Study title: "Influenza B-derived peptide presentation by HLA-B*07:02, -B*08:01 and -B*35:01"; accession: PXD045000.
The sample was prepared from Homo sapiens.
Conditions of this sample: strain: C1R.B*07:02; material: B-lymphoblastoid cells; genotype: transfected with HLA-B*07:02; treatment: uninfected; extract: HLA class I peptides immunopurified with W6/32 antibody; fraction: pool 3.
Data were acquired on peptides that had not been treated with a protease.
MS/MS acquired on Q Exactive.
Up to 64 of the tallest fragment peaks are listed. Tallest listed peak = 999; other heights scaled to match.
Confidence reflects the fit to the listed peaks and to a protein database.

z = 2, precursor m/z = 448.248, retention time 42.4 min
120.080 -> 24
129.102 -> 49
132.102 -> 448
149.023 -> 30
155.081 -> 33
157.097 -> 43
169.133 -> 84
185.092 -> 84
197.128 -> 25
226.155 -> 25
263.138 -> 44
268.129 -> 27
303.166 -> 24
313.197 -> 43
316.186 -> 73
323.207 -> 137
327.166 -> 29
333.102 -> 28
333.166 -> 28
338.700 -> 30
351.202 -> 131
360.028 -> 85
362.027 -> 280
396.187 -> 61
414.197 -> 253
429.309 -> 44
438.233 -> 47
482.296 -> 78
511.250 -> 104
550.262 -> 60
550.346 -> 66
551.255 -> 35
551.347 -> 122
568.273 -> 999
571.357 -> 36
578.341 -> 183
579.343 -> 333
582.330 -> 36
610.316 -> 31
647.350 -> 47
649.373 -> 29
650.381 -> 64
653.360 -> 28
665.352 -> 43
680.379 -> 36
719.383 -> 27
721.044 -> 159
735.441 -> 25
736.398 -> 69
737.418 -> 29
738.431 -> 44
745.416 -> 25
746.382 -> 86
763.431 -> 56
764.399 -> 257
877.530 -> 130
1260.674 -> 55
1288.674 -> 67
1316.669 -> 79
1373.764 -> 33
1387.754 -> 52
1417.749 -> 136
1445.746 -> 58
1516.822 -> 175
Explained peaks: y1 = 132.102, y5 = 482.296, b2 = 185.092, b4 = 414.197, b5 = 511.250, b6 = 568.273, b8 = 764.399, b3-H2O = 268.129, b4-H2O = 396.187, b6-H2O = 550.262, b8-H2O = 746.382, a2 = 157.097, a8 = 736.398, int. PG = 155.081, int. PV-CO = 169.133, int. PV = 197.128, int. PTQ = 327.166, int. PGPV = 351.202
Peptide candidates:
1) SPTQPGPVL: 98%
Modifications: none; Chemical formula: C40H66N10O13; Share of listed intensity explained: 47%; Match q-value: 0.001; From protein: RING finger protein unkempt homolog (UNK, Q9C0B0); Residues: 336-344